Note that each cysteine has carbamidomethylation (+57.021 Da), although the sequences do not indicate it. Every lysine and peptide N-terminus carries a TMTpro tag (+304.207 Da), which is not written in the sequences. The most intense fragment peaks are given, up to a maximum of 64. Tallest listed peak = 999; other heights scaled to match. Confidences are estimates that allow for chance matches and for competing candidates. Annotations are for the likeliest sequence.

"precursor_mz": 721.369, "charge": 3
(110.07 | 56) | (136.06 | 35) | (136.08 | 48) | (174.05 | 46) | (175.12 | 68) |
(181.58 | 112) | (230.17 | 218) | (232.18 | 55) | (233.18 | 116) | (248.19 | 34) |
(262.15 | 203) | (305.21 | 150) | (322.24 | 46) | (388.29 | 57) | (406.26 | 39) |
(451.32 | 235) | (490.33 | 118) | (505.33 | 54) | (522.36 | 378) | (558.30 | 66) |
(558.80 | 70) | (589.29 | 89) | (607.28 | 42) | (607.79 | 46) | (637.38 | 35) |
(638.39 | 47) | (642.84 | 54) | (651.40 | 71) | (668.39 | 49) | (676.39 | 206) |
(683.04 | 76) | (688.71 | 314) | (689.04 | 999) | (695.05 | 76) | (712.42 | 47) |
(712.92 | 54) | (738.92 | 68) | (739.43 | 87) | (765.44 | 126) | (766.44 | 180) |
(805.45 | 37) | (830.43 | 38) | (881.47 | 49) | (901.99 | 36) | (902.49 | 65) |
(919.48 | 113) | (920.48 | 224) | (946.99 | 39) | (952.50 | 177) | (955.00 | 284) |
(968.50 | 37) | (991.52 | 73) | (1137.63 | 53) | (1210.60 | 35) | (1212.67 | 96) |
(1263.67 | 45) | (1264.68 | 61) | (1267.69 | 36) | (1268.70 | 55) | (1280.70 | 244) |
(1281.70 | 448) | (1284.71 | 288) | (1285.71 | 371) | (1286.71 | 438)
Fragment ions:
175.12: y(1)
262.15: y(2)
589.29: y(5)
406.26: b(1)
505.33: b(2)
668.39: b(3)
739.43: b(4)
901.99: b(14)-H3PO4²⁺
688.71: precursor-H3PO4³⁺
136.08: Imm-Y
305.21: cleaved tag
902.49: b(14)-H3PO4²⁺ 13C
Suggested sequence: TVYAVVS[Phospho]RNAQPTESR (likely); TVYAVVSRNAQPT[Phospho]ESR (unlikely)
The fragments leave the site open.
Protein: SLAM family member 5 (Cd84, Q18PI6) | Precursor neutral mass: 2161.085 Da

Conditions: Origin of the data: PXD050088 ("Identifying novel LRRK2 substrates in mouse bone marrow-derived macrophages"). The sample comes from Mus musculus. Sample conditions: material: bone marrow-derived macrophages. Protease for the digest: trypsin. Peptides were fragmented with HCD and the spectra were recorded on Orbitrap Eclipse.